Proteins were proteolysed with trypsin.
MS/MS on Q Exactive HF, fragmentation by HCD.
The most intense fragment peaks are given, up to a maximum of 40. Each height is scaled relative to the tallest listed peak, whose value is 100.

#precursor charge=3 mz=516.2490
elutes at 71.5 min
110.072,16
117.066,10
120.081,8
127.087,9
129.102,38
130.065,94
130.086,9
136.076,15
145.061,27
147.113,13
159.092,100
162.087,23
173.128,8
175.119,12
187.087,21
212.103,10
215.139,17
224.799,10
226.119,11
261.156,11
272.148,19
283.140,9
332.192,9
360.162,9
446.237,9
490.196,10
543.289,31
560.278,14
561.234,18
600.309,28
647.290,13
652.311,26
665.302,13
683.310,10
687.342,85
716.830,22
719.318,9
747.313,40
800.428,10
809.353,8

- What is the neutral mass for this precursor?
  That works out to 1545.725 Da: (m/z − 1.00728) × 3.

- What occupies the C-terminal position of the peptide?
  Lysine, written K.

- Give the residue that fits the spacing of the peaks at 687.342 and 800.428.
  Observed 113.086, residue mass 113.084, matched to leucine or isoleucine (L/I).

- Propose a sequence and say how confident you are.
  DKMDAWLSGPNANK (near certain, 99%)

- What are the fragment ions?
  [(117.066, "internal-SG-CO"), (129.102, "y1-H2O"), (130.086, "y1-NH3"), (145.061, "internal-SG"), (147.113, "y1"), (159.092, "W immonium"), (212.103, "internal-PN"), (226.119, "b2-H2O"), (261.156, "y2"), (272.148, "y5++"), (283.140, "internal-PNA"), (332.192, "y3"), (446.237, "y4"), (490.196, "b4"), (543.289, "y5"), (561.234, "b5"), (600.309, "y6"), (652.311, "y12++"), (687.342, "y7"), (719.318, "a6"), (747.313, "b6"), (800.428, "y8")]

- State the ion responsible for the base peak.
  m/z 159.092 is labelled W immonium, which refers to the immonium ion of tryptophan.

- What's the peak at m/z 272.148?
  mz=272.148; ion=y5++; description=the last 5 residues (PNANK), charge 2+